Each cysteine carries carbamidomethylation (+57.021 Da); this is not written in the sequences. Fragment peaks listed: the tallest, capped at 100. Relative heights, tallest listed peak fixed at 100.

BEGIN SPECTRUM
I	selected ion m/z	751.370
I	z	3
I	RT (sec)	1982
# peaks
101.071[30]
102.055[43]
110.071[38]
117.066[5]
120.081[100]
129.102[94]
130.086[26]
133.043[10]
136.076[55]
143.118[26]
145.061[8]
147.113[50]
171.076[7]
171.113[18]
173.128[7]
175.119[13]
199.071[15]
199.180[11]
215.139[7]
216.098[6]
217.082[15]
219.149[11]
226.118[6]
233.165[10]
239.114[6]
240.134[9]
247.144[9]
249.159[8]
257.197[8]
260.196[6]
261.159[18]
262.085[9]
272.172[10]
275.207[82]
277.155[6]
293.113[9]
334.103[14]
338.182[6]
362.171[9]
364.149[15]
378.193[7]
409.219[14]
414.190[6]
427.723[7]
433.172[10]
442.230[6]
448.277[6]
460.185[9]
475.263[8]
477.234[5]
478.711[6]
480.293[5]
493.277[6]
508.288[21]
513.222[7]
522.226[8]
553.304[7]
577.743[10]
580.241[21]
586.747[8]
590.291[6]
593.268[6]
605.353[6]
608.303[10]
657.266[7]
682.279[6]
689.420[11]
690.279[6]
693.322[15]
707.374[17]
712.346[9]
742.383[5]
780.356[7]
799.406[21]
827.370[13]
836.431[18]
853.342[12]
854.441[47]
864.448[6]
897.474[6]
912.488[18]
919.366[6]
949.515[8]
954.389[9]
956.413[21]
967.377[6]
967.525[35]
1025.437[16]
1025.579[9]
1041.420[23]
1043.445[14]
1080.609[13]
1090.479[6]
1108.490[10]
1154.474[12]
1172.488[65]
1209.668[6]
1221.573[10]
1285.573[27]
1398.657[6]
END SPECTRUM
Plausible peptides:
1) AVTHVGM(ox)DESEIIFVDW(diox)KK (0.85)
Mods: oxidation on M7 and dioxidation on W17; Formula: C100H154N24O33S; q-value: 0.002; Order not fixed by the main ion series: A1-V2, T3-H4, G6-M7
Assigned peaks: 102.055 (imm(E)), 110.071 (imm(H)), 120.081 (imm(F)), 129.102 (y1-H2O), 130.086 (y1-NH3), 143.118 (a2), 147.113 (y1), 171.113 (b2), 199.071 (ES-H2O internal), 217.082 (ES internal), 233.165 (IF-CO internal), 239.114 (TH internal), 247.144 (y3++), 257.197 (y2-H2O), 261.159 (IF internal), 275.207 (y2), 334.103 (DW(diox) internal), 338.182 (VTH internal), 362.171 (FVD internal), 409.219 (b4), 414.190 (b8++), 427.723 (y6++), 433.172 (VDW(diox) internal), 475.263 (y7-H2O++), 478.711 (b9++), 480.293 (a5), 493.277 (y3), 508.288 (b5), 513.222 (b10-H2O++), 522.226 (b10++), 577.743 (b11-H2O++), 580.241 (FVDW(diox) internal), 586.747 (b11++), 590.291 (y4-H2O), 608.303 (y4), 707.374 (y5), 712.346 (b7), 827.370 (b8), 836.431 (y6-H2O), 854.441 (y6), 949.515 (y7-H2O), 956.413 (b9), 967.525 (y7), 1025.437 (b10-H2O), 1043.445 (b10), 1080.609 (y8), 1108.490 (b11-CH4SO), 1154.474 (b11-H2O), 1172.488 (b11), 1221.573 (b12-CH4SO), 1285.573 (b12), 1398.657 (b13)

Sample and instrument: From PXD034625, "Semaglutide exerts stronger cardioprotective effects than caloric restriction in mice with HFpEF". Taxonomy: Mus musculus. Sample details: material: blood plasma. The protein sample was treated with trypsin for digestion. The fragments were produced by HCD.